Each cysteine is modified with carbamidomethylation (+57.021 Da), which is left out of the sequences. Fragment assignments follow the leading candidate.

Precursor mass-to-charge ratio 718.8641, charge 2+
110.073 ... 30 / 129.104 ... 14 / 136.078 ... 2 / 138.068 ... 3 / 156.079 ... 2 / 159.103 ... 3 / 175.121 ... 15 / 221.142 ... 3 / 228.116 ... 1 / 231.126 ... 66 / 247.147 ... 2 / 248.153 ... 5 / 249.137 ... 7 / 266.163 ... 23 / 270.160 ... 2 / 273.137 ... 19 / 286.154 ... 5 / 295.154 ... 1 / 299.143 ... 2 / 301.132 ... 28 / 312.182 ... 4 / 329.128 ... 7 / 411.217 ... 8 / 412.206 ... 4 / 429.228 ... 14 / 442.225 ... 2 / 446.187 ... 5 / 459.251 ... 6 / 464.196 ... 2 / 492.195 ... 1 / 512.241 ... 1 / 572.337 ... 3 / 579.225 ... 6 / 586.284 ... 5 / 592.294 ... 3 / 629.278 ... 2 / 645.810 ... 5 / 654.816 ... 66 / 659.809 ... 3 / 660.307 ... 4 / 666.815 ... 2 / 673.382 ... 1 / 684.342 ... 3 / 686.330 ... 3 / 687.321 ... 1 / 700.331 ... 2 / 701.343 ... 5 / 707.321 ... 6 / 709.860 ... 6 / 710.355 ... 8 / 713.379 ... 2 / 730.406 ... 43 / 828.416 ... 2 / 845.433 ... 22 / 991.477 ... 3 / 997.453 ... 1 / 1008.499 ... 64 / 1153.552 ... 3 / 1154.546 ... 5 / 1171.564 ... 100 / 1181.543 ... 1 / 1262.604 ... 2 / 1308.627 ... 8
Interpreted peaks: 175.121 -> y1, 312.182 -> y2, 459.251 -> y3, 572.337 -> y4, 673.382 -> y5, 730.406 -> y6, 845.433 -> y7, 1008.499 -> y8, 1171.564 -> y9, 586.284 -> y9++, 1308.627 -> y10, 654.816 -> y10++, 266.163 -> b2, 429.228 -> b3, 592.294 -> b4, 707.321 -> b5, 1262.604 -> b10, 295.154 -> y2-NH3, 442.225 -> y3-NH3, 713.379 -> y6-NH3, 828.416 -> y7-NH3, 991.477 -> y8-NH3, 1153.552 -> y9-H2O, 1154.546 -> y9-NH3, 645.810 -> y10-H2O++, 248.153 -> b2-H2O, 249.137 -> b2-NH3, 411.217 -> b3-H2O, 412.206 -> b3-NH3, 709.860 -> p-H2O++, 710.355 -> p-NH3++, 273.137 -> internal-HY-CO, 301.132 -> internal-HY, 464.196 -> internal-HYY, 579.225 -> internal-HYYD, 110.073 -> immonium H, 136.078 -> immonium Y
Best hit: KHYYDGTIFHR
Certainty: almost certain
Intensity explained: 79%
Cleavages seen: 10 of 10
Source protein: RING-type E3 ubiquitin-protein ligase PPIL2 (PPIL2, Q13356)
Residues: 313-323
Organism: Homo sapiens

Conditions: The biological material was derived from Homo sapiens. Digestion enzyme: trypsin. Note that fragmentation was by HCD.